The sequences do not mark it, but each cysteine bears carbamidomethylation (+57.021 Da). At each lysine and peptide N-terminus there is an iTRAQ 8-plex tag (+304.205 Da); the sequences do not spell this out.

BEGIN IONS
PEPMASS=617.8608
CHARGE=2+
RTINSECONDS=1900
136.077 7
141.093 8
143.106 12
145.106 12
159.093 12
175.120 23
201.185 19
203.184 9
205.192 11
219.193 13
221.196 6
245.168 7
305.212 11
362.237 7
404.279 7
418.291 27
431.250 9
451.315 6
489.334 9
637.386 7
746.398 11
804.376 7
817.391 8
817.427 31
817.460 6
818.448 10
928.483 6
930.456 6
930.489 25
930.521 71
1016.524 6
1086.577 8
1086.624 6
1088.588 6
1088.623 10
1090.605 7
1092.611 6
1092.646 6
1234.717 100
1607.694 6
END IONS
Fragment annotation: 175.120 y1, 746.398 y6, 817.427 y7, 418.291 b1, 489.334 b2, 1234.717 prec, 159.093 W immonium, 305.212 cleaved tag
Hits: {"LATVNWAR": "90%"}
Formula: C49[13C]7H91N16[15N]O14 | Bond coverage: 3 of 7 | Organism: Felis catus | Precursor neutral mass: 1233.707 Da | Residues whose order the peaks leave open: T3-A7

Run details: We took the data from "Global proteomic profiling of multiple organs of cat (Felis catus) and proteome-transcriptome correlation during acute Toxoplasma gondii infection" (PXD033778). Sample species: Felis catus. Conditions of this sample: time: 7 days post-infection. Digestion protease: trypsin. Note that the instrument was TripleTOF 5600.